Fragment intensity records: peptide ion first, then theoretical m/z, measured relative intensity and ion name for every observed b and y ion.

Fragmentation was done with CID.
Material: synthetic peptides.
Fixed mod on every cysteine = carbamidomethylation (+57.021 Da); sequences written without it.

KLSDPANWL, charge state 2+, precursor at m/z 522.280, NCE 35
915.457=30 = y8
912.457=689 = b8
802.373=60 = y7
726.378=839 = b7
715.341=130 = y6
612.335=210 = b6
600.314=390 = y5
541.298=40 = b5
503.261=20 = y4
456.732=999 = b8²⁺
444.245=579 = b4
432.224=100 = y3
363.693=20 = b7²⁺
329.218=110 = b3
318.181=360 = y2
242.186=60 = b2

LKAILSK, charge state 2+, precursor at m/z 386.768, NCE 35
659.445=100 = y6
626.424=30 = b6
539.392=30 = b5
531.350=999 = y5
460.313=90 = y4
426.307=30 = b4
347.229=70 = y3
330.226=160 = y6²⁺
313.223=30 = b3
242.186=170 = b2
234.145=40 = y2
147.113=20 = y1

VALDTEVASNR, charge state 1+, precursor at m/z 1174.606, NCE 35
1004.501=30 = y9
891.417=40 = y8
799.420=20 = b8
776.390=999 = y7
728.383=30 = b7
675.342=20 = y6
629.314=30 = b6
546.299=150 = y5
447.231=20 = y4

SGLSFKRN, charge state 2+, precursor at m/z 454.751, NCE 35
651.357=999 = y5
564.325=588 = y4
417.257=411 = y3
411.235=353 = y7²⁺
388.724=588 = b7²⁺
382.724=705 = y6²⁺
345.177=176 = b4
326.182=764 = y5²⁺
289.162=235 = y2
258.145=235 = b3